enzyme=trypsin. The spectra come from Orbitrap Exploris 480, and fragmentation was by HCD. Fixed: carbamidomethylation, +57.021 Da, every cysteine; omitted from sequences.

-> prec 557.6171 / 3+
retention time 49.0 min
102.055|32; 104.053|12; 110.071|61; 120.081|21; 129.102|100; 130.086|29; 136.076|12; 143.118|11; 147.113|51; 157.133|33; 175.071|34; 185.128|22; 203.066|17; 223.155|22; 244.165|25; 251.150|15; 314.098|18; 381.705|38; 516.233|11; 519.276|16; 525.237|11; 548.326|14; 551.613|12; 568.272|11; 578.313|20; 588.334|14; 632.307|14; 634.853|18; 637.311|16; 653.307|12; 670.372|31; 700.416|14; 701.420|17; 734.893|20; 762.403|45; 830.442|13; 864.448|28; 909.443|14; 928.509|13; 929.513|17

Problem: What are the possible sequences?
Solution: DSEALKQHPELFEK, firm

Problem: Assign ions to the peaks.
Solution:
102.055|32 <imm E>; 104.053|12 <unknown>; 110.071|61 <imm H>; 120.081|21 <imm F>; 129.102|100 <y1-H2O>; 130.086|29 <y1-NH3>; 136.076|12 <unknown>; 143.118|11 <unknown>; 147.113|51 <y1>; 157.133|33 <internal AL-CO>; 175.071|34 <a2>; 185.128|22 <internal AL>; 203.066|17 <b2>; 223.155|22 <unknown>; 244.165|25 <unknown>; 251.150|15 <unknown>; 314.098|18 <b3-H2O>; 381.705|38 <y6++>; 516.233|11 <b5>; 519.276|16 <y4-NH3>; 525.237|11 <unknown>; 548.326|14 <unknown>; 551.613|12 <parent-H2O+++>; 568.272|11 <b10++>; 578.313|20 <y9++>; 588.334|14 <unknown>; 632.307|14 <unknown>; 634.853|18 <y10++>; 637.311|16 <unknown>; 653.307|12 <unknown>; 670.372|31 <y11++>; 700.416|14 <unknown>; 701.420|17 <unknown>; 734.893|20 <y12++>; 762.403|45 <y6>; 830.442|13 <unknown>; 864.448|28 <unknown>; 909.443|14 <b8>; 928.509|13 <unknown>; 929.513|17 <unknown>

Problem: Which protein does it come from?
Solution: Erythronate-4-phosphate dehydrogenase (pdxB, A0A6N2X0Z5, Bacteroides intestinalis), residues 315 to 328.

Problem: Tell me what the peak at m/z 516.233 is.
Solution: It is b5 at m/z 516.233: the first 5 residues (DSEAL), charge 1+.

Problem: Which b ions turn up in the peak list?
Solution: b2, b5, b8 and b10.